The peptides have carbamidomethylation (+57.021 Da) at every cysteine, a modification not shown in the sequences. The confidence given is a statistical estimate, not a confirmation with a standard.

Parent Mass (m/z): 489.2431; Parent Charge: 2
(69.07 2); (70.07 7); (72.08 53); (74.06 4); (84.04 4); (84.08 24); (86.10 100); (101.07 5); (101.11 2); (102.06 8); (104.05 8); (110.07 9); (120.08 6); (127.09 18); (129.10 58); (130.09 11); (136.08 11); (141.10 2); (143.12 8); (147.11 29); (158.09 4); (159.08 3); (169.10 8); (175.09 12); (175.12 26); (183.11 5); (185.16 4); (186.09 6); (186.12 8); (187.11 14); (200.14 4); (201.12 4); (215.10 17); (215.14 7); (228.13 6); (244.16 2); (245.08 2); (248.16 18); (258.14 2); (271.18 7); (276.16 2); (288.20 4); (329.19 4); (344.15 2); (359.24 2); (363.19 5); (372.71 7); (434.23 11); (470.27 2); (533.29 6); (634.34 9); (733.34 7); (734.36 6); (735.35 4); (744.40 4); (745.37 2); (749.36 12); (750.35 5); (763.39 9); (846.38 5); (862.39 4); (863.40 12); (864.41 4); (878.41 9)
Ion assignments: 72.08 imm(V), 74.06 imm(T), 84.04 imm(E-H2O), 84.08 imm(K-NH3), 101.11 imm(K), 102.06 imm(E), 129.10 y1-H2O, 130.09 y1-NH3, 147.11 y1, 187.11 a2, 215.10 b2, 248.16 y2, 258.14 y5-H2O++, 344.15 b3, 363.19 y3, 434.23 y4, 533.29 y5, 634.34 y6, 745.37 y7-H2O, 763.39 y7, 878.41 y8
Best candidate: VDETVADTK
Certainty: very high
Theoretical neutral mass: 976.4713 Da
Precursor error: +0.3 ppm
Share of listed intensity explained: 45%
Cleavages seen: 8 of 8
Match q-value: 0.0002
Precursor neutral mass: 976.472 Da
Order taken from the database: none

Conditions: Enzyme: trypsin.